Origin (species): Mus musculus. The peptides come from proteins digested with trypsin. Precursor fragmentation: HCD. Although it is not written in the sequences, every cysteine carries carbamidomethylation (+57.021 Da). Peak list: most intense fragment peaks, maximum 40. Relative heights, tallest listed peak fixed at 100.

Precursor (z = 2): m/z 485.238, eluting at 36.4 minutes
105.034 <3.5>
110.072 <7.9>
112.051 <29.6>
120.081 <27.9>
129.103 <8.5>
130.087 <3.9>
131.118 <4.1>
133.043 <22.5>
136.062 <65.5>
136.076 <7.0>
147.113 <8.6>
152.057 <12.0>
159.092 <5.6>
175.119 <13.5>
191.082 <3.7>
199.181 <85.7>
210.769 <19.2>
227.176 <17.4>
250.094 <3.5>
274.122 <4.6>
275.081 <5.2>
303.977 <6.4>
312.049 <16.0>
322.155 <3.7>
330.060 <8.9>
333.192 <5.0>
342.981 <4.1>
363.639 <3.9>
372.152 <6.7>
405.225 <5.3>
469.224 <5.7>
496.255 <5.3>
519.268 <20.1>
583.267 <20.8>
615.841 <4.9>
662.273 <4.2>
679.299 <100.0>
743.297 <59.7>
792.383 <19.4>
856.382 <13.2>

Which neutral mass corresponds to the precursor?
968.461 Da, found by subtracting 1.00728 from the m/z and multiplying the difference by 2.

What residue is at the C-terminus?
Arginine (R).

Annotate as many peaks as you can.
175.119 → y1
322.155 → y2
469.224 → y3
583.267 → y4
743.297 → y5
372.152 → y5 2+
856.382 → y6
227.176 → b2
405.225 → y3-CH4SO
519.268 → y4-CH4SO
679.299 → y5-CH4SO
363.639 → y5-NH3 2+
792.383 → y6-CH4SO
199.181 → a2
120.081 → imm. F
133.043 → imm. C(cam)

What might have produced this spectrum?
LLCNFM[Oxidation]R
Confidence in the match: 0.99

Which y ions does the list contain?
y1, y2, y3, y4, y5 and y6.

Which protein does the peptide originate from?
Proteasome subunit alpha type-1 (Psma1, Q9R1P4), residues 83 to 89.